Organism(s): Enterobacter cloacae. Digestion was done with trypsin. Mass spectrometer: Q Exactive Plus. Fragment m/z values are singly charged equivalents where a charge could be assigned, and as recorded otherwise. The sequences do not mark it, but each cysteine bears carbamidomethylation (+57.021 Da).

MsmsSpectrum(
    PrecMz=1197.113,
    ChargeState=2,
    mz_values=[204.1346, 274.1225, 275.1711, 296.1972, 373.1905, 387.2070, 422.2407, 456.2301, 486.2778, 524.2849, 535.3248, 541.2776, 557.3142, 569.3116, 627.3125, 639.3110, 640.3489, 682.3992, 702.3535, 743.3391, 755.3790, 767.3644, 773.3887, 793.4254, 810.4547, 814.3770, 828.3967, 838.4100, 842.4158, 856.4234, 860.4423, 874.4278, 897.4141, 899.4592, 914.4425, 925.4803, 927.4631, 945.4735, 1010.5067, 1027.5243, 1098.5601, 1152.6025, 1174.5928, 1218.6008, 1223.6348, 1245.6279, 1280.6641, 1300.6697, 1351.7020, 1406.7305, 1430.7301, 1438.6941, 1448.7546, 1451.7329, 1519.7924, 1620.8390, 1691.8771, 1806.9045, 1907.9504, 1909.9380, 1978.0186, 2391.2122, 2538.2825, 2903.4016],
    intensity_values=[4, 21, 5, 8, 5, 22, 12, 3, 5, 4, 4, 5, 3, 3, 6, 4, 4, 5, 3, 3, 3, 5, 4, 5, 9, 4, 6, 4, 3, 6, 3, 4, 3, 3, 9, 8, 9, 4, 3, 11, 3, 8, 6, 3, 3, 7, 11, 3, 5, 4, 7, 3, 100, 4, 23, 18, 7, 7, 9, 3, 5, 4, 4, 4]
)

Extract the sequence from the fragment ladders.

A precursor at m/z 1197.113 with charge 2+ means a neutral mass of 2392.211 Da.

The y-ion series, read from the C-terminus, with a start of 19.018 (water plus a proton):
y2 204.1346: +185.1168 = maybe G + K; order not shown
y3 275.1711: +71.0365 = A
y4 422.2407: +147.0696 = F
y5 535.3248: +113.0841 = L/I
y6 682.3992: +147.0744 = F
y7 810.4547: +128.0555 = Q
y8 925.4803: +115.0256 = D
y10 1152.6025: +227.1222 = maybe A + R, or L/I + N, or Q + V; order not shown
y11 1223.6348: +71.0323 = A
y12 1280.6641: +57.0293 = G
y13 1351.7020: +71.0379 = A
y14 1448.7546: +97.0526 = P
y15 1519.7924: +71.0378 = A
y16 1620.8390: +101.0466 = T
y17 1691.8771: +71.0381 = A
y18 1806.9045: +115.0274 = D
y19 1907.9504: +101.0459 = T
From the final y ion to the full peptide (MH+): 485.27 = a stretch that the mass alone does not identify

Stepping through the b ions from the N-terminus, beginning from a proton (1.007):
b2 274.1225: +273.1152 = maybe C(+57.02) + L/I, or S + W; order not shown
b3 387.2070: +113.0845 = L/I
b4 486.2778: +99.0708 = V
b6 702.3535: +216.0757 = maybe D + T, or E + S; order not shown
b7 773.3887: +71.0352 = A
b8 874.4278: +101.0391 = T
b9 945.4735: +71.0457 = A

Result: {273.1152}LVTDATAPAGA{227.1222}DQFLFA{185.1168}, incomplete where a mass is shown. Any L could be I.

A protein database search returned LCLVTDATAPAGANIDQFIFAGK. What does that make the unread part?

LC(cam) accounts for the 273.1152 gap (calc. 273.115).
NI accounts for the 227.1222 gap (calc. 227.127).
GK accounts for the 185.1168 gap (calc. 185.116).
Its calculated mass is 2392.210 Da, and the precursor gives 2392.211.

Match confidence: 0.99
Annotation:
m/z 204.1346: y2
m/z 274.1225: b2
m/z 275.1711: y3
m/z 373.1905: int CLV
m/z 387.2070: b3
m/z 422.2407: y4
m/z 486.2778: b4
m/z 524.2849: int PAGANI
m/z 535.3248: y5
m/z 569.3116: b5-18
m/z 682.3992: y6
m/z 702.3535: b6
m/z 755.3790: b7-18
m/z 773.3887: b7
m/z 793.4254: y7-17
m/z 810.4547: y7
m/z 856.4234: b8-18
m/z 874.4278: b8
m/z 925.4803: y8
m/z 927.4631: b9-18
m/z 945.4735: b9
m/z 1152.6025: y10
m/z 1223.6348: y11
m/z 1280.6641: y12
m/z 1351.7020: y13
m/z 1448.7546: y14
m/z 1451.7329: b15-17
m/z 1519.7924: y15
m/z 1620.8390: y16
m/z 1691.8771: y17
m/z 1806.9045: y18
m/z 1907.9504: y19